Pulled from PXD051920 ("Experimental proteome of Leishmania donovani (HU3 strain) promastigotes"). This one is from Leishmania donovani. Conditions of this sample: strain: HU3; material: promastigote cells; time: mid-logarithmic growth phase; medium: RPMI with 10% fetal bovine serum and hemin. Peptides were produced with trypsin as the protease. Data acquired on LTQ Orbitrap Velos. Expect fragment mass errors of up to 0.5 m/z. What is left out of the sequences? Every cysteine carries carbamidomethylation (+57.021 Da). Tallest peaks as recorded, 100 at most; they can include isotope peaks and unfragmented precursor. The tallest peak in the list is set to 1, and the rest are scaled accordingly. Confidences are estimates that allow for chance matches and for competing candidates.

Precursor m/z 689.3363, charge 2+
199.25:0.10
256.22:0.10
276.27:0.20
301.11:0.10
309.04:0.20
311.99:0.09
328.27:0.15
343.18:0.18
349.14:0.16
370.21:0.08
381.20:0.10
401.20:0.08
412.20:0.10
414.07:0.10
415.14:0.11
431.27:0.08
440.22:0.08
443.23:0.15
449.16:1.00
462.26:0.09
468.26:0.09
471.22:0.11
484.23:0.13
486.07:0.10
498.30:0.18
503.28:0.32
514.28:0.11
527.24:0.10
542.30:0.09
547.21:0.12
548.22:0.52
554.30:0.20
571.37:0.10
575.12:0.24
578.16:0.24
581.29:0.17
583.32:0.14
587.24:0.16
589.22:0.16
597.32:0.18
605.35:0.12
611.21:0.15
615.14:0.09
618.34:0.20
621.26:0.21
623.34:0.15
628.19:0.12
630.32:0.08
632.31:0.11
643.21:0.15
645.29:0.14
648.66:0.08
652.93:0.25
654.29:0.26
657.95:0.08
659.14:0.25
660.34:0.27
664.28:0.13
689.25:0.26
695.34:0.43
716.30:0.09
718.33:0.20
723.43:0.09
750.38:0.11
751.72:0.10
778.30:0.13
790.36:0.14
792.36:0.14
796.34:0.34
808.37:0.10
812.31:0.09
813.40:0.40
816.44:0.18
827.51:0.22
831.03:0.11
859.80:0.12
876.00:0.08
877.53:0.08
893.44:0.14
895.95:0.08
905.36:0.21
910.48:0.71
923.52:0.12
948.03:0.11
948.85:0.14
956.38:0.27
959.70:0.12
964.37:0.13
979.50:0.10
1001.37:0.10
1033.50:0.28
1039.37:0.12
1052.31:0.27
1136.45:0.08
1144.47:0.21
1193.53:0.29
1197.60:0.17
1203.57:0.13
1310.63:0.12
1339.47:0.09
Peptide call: ALGPENTFVCNR
Est. probability: 99%
Other contenders: -
Formula: C58H92N18O19S
Theoretical neutral mass: 1376.6507 Da
Matched intensity: 27%
Observed mass: 1376.658 Da
Stretches of unproven order: A1-L2, C10-N11
Matched peaks:
440.22 a5
449.16 y3
468.26 b5
548.22 y4
597.32 y10(2+)
695.34 y5
778.30 y6-H2O
796.34 y6
813.40 b8-NH3
910.48 y7
1039.37 y8
1136.45 y9
1193.53 y10
1203.57 b11